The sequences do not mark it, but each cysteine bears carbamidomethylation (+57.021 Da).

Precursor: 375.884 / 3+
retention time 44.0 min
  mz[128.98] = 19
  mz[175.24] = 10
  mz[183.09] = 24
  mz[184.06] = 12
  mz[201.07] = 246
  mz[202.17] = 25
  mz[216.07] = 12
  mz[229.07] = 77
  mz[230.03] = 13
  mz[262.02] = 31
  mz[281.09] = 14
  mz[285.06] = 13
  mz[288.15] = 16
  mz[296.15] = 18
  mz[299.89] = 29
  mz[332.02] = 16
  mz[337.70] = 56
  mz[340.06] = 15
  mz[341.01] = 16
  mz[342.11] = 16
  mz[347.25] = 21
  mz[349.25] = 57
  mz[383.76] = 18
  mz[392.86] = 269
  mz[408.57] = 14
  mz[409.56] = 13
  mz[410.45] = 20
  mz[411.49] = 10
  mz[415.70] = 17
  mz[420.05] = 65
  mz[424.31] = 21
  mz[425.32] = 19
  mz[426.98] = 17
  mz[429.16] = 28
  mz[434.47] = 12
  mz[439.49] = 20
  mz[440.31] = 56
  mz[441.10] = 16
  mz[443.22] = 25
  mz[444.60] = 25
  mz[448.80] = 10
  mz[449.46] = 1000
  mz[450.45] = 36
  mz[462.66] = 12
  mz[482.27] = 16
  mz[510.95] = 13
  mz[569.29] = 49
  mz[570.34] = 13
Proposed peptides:
1. DLLSKSGHLR 0.99
Molecular formula: C48H84N16O15 | Calculated mass: 1124.6302 Da | Matched intensity: 68% | Protein match: Nucleoporin nup85 (nup85, Q9UUE5) | Location: 402-411 | Neutral mass: 1124.630 Da
Fragment ions:
  mz[128.98] = 19 ?
  mz[175.24] = 10 ?
  mz[183.09] = 24 ?
  mz[184.06] = 12 ?
  mz[201.07] = 246 a2
  mz[202.17] = 25 ?
  mz[216.07] = 12 ?
  mz[229.07] = 77 b2
  mz[230.03] = 13 ?
  mz[262.02] = 31 ?
  mz[281.09] = 14 ?
  mz[285.06] = 13 ?
  mz[288.15] = 16 ?
  mz[296.15] = 18 ?
  mz[299.89] = 29 ?
  mz[332.02] = 16 ?
  mz[337.70] = 56 ?
  mz[340.06] = 15 ?
  mz[341.01] = 16 ?
  mz[342.11] = 16 ?
  mz[347.25] = 21 ?
  mz[349.25] = 57 y6 2+
  mz[383.76] = 18 ?
  mz[392.86] = 269 y7 2+
  mz[408.57] = 14 ?
  mz[409.56] = 13 ?
  mz[410.45] = 20 ?
  mz[411.49] = 10 ?
  mz[415.70] = 17 ?
  mz[420.05] = 65 ?
  mz[424.31] = 21 ?
  mz[425.32] = 19 ?
  mz[426.98] = 17 ?
  mz[429.16] = 28 b4
  mz[434.47] = 12 ?
  mz[439.49] = 20 ?
  mz[440.31] = 56 ?
  mz[441.10] = 16 ?
  mz[443.22] = 25 ?
  mz[444.60] = 25 ?
  mz[448.80] = 10 ?
  mz[449.46] = 1000 y8 2+
  mz[450.45] = 36 ?
  mz[462.66] = 12 ?
  mz[482.27] = 16 ?
  mz[510.95] = 13 ?
  mz[569.29] = 49 y5
  mz[570.34] = 13 y5 iso1

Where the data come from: The sample derives from Schizosaccharomyces pombe OY26. Experimental condition: strain: oy26; material: whole cell lysate; extract: in-gel digest with AspN. Protein digestion was performed with Asp-N. Acquisition: CID on LTQ Orbitrap Elite. Fragments were measured at unit resolution, so match them within 0.5 m/z.